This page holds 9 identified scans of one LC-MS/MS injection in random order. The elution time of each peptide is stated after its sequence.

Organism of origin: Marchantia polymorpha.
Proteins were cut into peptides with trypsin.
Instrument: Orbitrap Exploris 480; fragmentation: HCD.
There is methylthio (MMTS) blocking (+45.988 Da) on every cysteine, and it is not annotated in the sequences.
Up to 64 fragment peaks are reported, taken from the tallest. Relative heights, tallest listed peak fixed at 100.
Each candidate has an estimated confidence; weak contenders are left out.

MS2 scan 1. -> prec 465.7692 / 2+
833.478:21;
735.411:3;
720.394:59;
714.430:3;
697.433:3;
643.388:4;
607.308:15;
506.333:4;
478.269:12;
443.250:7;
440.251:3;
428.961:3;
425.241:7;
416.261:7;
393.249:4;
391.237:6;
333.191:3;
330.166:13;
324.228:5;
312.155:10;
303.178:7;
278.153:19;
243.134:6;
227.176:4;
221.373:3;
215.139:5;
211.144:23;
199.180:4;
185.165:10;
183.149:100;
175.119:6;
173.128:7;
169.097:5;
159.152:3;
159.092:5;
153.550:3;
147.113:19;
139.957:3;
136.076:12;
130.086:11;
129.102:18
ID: PILESLMK, almost certain
Peak assignments: 129.102 y1-H2O | 130.086 y1-NH3 | 147.113 y1 | 183.149 a2 | 199.180 internal IL-CO | 211.144 b2 | 215.139 internal LE-CO | 227.176 internal IL | 243.134 internal LE | 278.153 y2 | 312.155 internal LES-H2O | 324.228 b3 | 330.166 internal LES | 391.237 y3 | 443.250 internal ILES | 478.269 y4 | 607.308 y5 | 720.394 y6 | 833.478 y7
tR = 79.1 min

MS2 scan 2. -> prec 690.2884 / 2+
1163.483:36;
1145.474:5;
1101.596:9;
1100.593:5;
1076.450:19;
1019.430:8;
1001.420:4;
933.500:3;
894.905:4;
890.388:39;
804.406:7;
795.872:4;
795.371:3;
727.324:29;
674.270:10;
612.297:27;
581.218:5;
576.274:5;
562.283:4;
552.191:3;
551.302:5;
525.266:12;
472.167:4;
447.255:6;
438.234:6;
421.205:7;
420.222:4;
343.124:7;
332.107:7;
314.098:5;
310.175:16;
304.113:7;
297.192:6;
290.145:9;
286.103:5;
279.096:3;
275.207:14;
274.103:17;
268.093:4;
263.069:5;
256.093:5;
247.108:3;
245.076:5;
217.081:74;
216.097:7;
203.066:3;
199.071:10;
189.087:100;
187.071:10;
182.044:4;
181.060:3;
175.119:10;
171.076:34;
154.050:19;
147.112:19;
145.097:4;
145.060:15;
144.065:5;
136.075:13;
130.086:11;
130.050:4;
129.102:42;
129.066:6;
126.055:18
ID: SESGEYDSSQYK, highly likely
Peak assignments: 129.102 y1-H2O | 130.086 y1-NH3 | 136.075 immonium Y | 145.060 internal SG | 147.112 y1 | 187.071 internal GE | 189.087 a2 | 199.071 b2-H2O | 203.066 internal DS | 216.097 internal SQ | 217.081 b2 | 256.093 internal ESG-H2O | 274.103 internal ESG | 279.096 internal YD | 286.103 b3-H2O | 304.113 b3 | 310.175 y2 | 343.124 b4-H2O | 420.222 y3-H2O | 421.205 y3-NH3 | 438.234 y3 | 472.167 b5-H2O | 525.266 y4 | 612.297 y5 | 727.324 y6 | 890.388 y7 | 1001.420 y8-H2O | 1019.430 y8 | 1076.450 y9 | 1145.474 y10-H2O | 1163.483 y10
tR = 33.2 min

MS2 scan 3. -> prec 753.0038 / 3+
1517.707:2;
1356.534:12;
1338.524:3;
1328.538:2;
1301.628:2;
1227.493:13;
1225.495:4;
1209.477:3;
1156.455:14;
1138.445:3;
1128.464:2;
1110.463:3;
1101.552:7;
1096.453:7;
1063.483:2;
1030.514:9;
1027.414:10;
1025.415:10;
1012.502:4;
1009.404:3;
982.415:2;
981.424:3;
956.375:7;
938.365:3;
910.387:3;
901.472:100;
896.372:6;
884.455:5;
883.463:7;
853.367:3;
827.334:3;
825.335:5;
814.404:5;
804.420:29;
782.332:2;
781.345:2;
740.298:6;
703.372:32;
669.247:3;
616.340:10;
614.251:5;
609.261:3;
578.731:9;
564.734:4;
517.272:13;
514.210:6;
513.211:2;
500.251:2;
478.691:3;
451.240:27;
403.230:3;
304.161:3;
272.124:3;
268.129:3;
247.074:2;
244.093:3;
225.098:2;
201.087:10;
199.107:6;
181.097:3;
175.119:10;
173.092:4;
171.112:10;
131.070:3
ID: MN(deam)GALDHSEAEAEPTSVNVER, almost certain
Peak assignments: 171.112 internal PT-CO | 173.092 internal EA-CO | 175.119 y1 | 181.097 internal PT-H2O | 199.107 internal PT | 201.087 internal EA | 225.098 internal HS | 244.093 internal N(deam)GA | 247.074 b2 | 272.124 internal AEA | 304.161 y2 | 403.230 y3 | 451.240 y8(2+) | 478.691 b9(2+) | 514.210 b10(2+) | 517.272 y4 | 578.731 b11(2+) | 614.251 b12(2+) | 616.340 y5 | 703.372 y6 | 740.298 b7 | 804.420 y7 | 827.334 b8 | 883.463 y8-H2O | 901.472 y8 | 938.365 b9-H2O | 956.375 b9 | 1009.404 b10-H2O | 1012.502 y9-H2O | 1027.414 b10 | 1030.514 y9 | 1063.483 y20(2+) | 1101.552 y10 | 1128.464 a11 | 1138.445 b11-H2O | 1156.455 b11 | 1209.477 b12-H2O | 1227.493 b12 | 1301.628 y12 | 1328.538 a13 | 1338.524 b13-H2O | 1356.534 b13 | 1517.707 y14
tR = 59.1 min

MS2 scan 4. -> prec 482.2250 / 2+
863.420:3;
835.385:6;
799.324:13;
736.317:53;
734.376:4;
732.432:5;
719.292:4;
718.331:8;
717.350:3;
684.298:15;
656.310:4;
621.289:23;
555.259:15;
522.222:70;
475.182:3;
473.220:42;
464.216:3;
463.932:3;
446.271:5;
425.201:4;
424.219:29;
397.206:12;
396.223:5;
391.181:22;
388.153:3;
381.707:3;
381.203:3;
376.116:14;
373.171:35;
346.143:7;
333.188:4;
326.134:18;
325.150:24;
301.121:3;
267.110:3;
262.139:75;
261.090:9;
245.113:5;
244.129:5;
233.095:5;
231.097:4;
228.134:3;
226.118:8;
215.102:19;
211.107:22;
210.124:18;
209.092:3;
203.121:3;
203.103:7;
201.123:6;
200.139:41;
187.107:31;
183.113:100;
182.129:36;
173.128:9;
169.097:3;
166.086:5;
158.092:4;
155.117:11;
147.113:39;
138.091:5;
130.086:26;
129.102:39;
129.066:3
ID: QVDVMEDK, almost certain
Peak assignments: 129.102 y1-H2O | 130.086 y1-NH3 | 147.113 y1 | 187.107 internal VD-CO | 200.139 a2 | 210.124 b2-H2O | 211.107 b2-NH3 | 215.102 internal VD | 228.134 b2 | 233.095 internal ME-CO | 244.129 y2-H2O | 245.113 y2-NH3 | 261.090 internal ME | 262.139 y2 | 325.150 b3-H2O | 326.134 b3-NH3 | 346.143 internal DVM | 373.171 y3-H2O | 376.116 internal MED | 391.181 y3 | 424.219 b4-H2O | 425.201 b4-NH3 | 473.220 precursor-H2O(2+) | 475.182 internal DVME | 522.222 y4 | 555.259 b5-H2O | 621.289 y5 | 684.298 b6-H2O | 719.292 y6-NH3 | 736.317 y6 | 799.324 b7-H2O | 835.385 y7
tR = 36.7 min

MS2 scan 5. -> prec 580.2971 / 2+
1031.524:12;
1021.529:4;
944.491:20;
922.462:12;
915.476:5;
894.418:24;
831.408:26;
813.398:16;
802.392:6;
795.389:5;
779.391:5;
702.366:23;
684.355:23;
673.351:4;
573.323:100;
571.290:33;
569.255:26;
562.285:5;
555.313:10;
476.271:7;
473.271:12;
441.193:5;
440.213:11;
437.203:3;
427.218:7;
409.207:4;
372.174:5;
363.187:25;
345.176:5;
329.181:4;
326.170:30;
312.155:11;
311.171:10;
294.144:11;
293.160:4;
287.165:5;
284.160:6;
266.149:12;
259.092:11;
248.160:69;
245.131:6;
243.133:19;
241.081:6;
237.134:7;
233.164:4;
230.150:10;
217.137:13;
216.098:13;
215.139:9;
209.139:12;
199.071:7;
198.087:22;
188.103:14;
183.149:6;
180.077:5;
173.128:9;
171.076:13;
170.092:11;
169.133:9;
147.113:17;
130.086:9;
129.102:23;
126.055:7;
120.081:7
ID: QSLEEPLDTK, almost certain
Peak assignments: 129.102 y1-H2O | 130.086 y1-NH3 | 147.113 y1 | 188.103 a2 | 198.087 b2-H2O | 199.071 b2-NH3 | 215.139 internal LE-CO | 216.098 b2 | 230.150 y2-H2O | 241.081 internal EE-H2O | 243.133 internal LE | 248.160 y2 | 259.092 internal EE | 287.165 y5(2+) | 311.171 b3-H2O | 312.155 b3-NH3 | 326.170 internal PLD | 329.181 b3 | 345.176 y3-H2O | 363.187 y3 | 372.174 internal LEE | 427.218 internal PLDT | 440.213 b4-H2O | 441.193 b4-NH3 | 476.271 y4 | 555.313 y5-H2O | 569.255 b5-H2O | 571.290 precursor-H2O(2+) | 573.323 y5 | 684.355 y6-H2O | 702.366 y6 | 779.391 b7-H2O | 813.398 y7-H2O | 831.408 y7 | 894.418 b8-H2O | 944.491 y8 | 1031.524 y9
tR = 51.4 min

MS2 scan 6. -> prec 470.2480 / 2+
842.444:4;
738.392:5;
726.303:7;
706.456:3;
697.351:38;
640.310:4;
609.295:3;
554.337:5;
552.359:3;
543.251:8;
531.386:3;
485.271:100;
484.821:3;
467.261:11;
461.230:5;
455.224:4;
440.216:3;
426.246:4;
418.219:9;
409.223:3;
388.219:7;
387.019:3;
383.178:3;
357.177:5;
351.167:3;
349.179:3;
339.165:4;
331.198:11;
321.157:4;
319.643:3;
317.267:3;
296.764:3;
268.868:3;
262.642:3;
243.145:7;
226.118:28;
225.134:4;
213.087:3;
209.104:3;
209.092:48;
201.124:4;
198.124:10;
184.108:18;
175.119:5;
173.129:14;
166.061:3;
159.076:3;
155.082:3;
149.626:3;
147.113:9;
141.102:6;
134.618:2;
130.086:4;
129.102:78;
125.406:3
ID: NKPDPGPSK, almost certain
Peak assignments: 129.102 y1-H2O | 130.086 y1-NH3 | 147.113 y1 | 155.082 internal PG | 213.087 internal PD | 225.134 b2-H2O | 226.118 b2-NH3 | 243.145 b2 | 331.198 y3 | 339.165 internal PGPS | 349.179 y7(2+) | 388.219 y4 | 455.224 b4 | 467.261 y5-H2O | 485.271 y5 | 609.295 b6 | 697.351 y7
tR = 16.6 min

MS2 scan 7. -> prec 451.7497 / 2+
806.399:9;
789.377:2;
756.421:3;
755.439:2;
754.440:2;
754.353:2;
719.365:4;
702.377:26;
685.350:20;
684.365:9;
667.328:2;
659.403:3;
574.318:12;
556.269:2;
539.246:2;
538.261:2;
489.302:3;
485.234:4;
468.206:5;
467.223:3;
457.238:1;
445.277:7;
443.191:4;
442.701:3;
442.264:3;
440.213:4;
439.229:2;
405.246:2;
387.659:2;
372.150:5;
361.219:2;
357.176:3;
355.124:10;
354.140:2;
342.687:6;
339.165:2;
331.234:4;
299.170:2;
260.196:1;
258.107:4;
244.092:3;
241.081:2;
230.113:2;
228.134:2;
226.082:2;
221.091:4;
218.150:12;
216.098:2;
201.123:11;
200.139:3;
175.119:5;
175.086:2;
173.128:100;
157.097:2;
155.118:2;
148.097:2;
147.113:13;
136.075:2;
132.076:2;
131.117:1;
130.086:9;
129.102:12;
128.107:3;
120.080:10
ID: SLQENLAK, almost certain
Peak assignments: 129.102 y1-H2O | 130.086 y1-NH3 | 147.113 y1 | 173.128 a2 | 200.139 y2-H2O | 201.123 b2 | 216.098 internal EN-CO | 218.150 y2 | 226.082 internal EN-H2O | 228.134 internal NL | 230.113 internal QE-CO | 244.092 internal EN | 258.107 internal QE | 299.170 internal NLA | 331.234 y3 | 339.165 internal ENL-H2O | 342.687 y6-H2O(2+) | 354.140 internal QEN-H2O | 357.176 internal ENL | 372.150 internal QEN | 440.213 b4-H2O | 445.277 y4 | 485.234 internal LQEN | 574.318 y5 | 684.365 y6-H2O | 685.350 b6 | 702.377 y6
tR = 34.7 min

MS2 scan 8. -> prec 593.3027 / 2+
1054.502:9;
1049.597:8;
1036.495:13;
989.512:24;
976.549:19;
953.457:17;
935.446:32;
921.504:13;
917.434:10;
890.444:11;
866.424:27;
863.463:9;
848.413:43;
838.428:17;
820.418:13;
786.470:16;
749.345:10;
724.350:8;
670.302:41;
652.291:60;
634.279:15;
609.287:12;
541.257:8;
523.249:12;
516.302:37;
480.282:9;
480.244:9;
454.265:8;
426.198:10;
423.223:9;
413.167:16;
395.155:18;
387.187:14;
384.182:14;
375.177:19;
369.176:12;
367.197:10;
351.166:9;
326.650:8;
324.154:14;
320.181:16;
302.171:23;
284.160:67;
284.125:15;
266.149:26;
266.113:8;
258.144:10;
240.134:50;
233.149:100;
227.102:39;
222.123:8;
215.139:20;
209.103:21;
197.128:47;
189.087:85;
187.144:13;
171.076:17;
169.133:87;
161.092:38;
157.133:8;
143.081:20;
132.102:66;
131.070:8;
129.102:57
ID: EKEGPEPVSTL, almost certain
Peak assignments: 132.102 y1 | 161.092 internal ST-CO | 169.133 internal PV-CO | 171.076 internal ST-H2O | 189.087 internal ST | 197.128 internal PV | 215.139 y2-H2O | 227.102 internal PE | 233.149 y2 | 240.134 b2-H2O | 258.144 b2 | 266.113 internal EGP-H2O | 266.149 internal PVS-H2O | 284.125 internal EGP | 284.160 internal PVS | 302.171 y3-H2O | 320.181 y3 | 324.154 internal PEP | 326.650 b6-H2O(2+) | 369.176 b3-H2O | 375.177 b7-H2O(2+) | 384.182 b7(2+) | 387.187 b3 | 413.167 internal EGPE | 423.223 internal PEPV | 426.198 b4-H2O | 516.302 y5 | 523.249 b5-H2O | 541.257 b5 | 652.291 b6-H2O | 670.302 b6 | 749.345 b7-H2O | 838.428 a8 | 848.413 b8-H2O | 866.424 b8 | 935.446 b9-H2O | 953.457 b9 | 1036.495 b10-H2O | 1054.502 b10
tR = 50.9 min

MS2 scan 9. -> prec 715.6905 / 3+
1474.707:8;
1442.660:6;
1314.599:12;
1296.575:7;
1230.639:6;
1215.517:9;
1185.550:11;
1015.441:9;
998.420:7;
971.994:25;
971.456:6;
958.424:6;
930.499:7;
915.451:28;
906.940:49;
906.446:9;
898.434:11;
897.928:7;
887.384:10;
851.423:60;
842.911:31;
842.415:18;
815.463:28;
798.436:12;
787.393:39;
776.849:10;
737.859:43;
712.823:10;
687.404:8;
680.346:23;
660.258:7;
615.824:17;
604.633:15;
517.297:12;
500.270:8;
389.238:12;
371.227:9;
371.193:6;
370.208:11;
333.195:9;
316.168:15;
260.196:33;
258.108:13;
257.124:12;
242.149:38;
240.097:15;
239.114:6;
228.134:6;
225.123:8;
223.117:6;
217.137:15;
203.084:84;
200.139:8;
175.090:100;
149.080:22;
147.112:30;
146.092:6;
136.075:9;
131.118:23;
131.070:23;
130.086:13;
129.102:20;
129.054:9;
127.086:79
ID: AMLQQVDEGSRN(deam)QAVQELK, highly likely
Peak assignments: 129.102 y1-H2O | 130.086 y1-NH3 | 147.112 y1 | 175.090 a2 | 200.139 internal QV-CO | 203.084 b2 | 228.134 internal QV | 240.097 internal QE-H2O | 242.149 internal LQ | 257.124 internal QQ | 258.108 internal QE | 260.196 y2 | 316.168 b3 | 370.208 internal LQQ | 371.193 internal QEL | 371.227 y3-H2O | 389.238 y3 | 500.270 y4-NH3 | 517.297 y4 | 615.824 y11(2+) | 680.346 y12(2+) | 687.404 y6 | 737.859 y13(2+) | 787.393 y14(2+) | 798.436 y7-NH3 | 815.463 y7 | 842.415 y15-H2O(2+) | 842.911 y15-NH3(2+) | 851.423 y15(2+) | 906.446 y16-H2O(2+) | 906.940 y16-NH3(2+) | 915.451 y16(2+) | 971.994 y17(2+) | 1230.639 y11 | 1474.707 y13
tR = 60.6 min